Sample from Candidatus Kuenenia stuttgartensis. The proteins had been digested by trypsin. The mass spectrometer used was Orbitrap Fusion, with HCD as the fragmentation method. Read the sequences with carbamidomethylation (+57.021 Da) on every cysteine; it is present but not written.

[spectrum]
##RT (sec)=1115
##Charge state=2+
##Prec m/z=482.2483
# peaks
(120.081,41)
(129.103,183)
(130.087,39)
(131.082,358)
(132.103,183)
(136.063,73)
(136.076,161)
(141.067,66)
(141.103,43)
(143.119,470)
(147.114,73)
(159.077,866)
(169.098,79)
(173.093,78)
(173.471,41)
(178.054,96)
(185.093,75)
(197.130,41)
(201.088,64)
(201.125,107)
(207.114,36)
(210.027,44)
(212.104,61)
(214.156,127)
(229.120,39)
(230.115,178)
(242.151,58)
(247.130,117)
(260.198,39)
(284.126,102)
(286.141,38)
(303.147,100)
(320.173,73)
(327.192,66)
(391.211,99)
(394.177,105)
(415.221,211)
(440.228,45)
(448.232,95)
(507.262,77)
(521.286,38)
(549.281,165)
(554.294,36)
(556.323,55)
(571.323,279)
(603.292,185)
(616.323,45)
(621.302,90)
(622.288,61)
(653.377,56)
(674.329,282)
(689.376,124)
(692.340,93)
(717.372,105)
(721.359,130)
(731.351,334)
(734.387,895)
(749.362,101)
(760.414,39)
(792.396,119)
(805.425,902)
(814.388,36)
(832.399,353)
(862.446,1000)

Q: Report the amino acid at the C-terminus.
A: Leucine or isoleucine [L/I].

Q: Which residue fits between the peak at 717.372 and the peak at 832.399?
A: Delta = 115.027; match: aspartate (D) (residue mass 115.027).

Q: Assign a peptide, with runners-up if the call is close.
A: TGAYRPADL
Certainty: near certain, 99%

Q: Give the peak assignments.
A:
a_2: 131.08
y_1: 132.10
immonium Y: 136.08
b_2-H2O: 141.07
int PA-CO: 141.10
b_2: 159.08
int PA: 169.10
b_3-H2O: 212.10
y_2-H2O: 229.12
b_3: 230.12
y_2: 247.13
int PAD: 284.13
int YR: 320.17
int AYR: 391.21
y_4: 415.22
int RPAD: 440.23
int GAYR: 448.23
a_5: 521.29
b_5: 549.28
y_5-NH3: 554.29
y_5: 571.32
a_7: 689.38
b_7: 717.37
y_6: 734.39
y_7: 805.43
b_8-H2O: 814.39
b_8: 832.40
y_8: 862.45

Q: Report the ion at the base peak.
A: The signal at m/z 862.446 corresponds to y_8, namely the last 8 residues (GAYRPADL), charge 1+.